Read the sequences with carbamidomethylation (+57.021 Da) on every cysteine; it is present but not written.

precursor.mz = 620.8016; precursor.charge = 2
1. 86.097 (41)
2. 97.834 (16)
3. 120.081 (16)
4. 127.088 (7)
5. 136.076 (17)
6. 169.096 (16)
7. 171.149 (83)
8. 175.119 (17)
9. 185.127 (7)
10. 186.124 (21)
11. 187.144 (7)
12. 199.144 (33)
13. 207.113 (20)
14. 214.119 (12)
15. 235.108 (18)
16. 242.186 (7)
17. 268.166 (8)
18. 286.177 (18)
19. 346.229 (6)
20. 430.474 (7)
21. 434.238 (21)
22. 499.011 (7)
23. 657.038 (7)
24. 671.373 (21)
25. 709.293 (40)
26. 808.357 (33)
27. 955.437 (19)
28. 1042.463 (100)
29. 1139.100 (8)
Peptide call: VVSFVCDTGTR, probability 0.99
Mods: only the fixed ones
Molecular formula: C52H85N15O18S
Bond coverage: 6 of 10
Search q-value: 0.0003
Neutral mass: 1239.589 Da
Annotation:
1. 86.097 (41) ?
2. 97.834 (16) ?
3. 120.081 (16) imm. F
4. 127.088 (7) ?
5. 136.076 (17) ?
6. 169.096 (16) ?
7. 171.149 (83) a2
8. 175.119 (17) y1
9. 185.127 (7) ?
10. 186.124 (21) ?
11. 187.144 (7) ?
12. 199.144 (33) b2
13. 207.113 (20) internal SF-CO
14. 214.119 (12) ?
15. 235.108 (18) internal SF
16. 242.186 (7) ?
17. 268.166 (8) b3-H2O
18. 286.177 (18) b3
19. 346.229 (6) ?
20. 430.474 (7) ?
21. 434.238 (21) y4
22. 499.011 (7) ?
23. 657.038 (7) ?
24. 671.373 (21) ?
25. 709.293 (40) y6
26. 808.357 (33) y7
27. 955.437 (19) y8
28. 1042.463 (100) y9
29. 1139.100 (8) ?

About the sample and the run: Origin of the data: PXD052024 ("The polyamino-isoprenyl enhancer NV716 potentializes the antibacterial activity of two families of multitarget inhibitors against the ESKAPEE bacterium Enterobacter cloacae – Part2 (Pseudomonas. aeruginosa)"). In terms of species, the sample is from Pseudomonas aeruginosa BWHPSA046. Conditions of this sample: strain: PAO1; material: total cell lysate; extract: streptavidin enrichment of desthiobiotin-clicked proteins. Digestion enzyme: trypsin. Note that the instrument was Q Exactive Plus. Where isotope peaks gave a fragment's charge, it was converted to its singly charged m/z.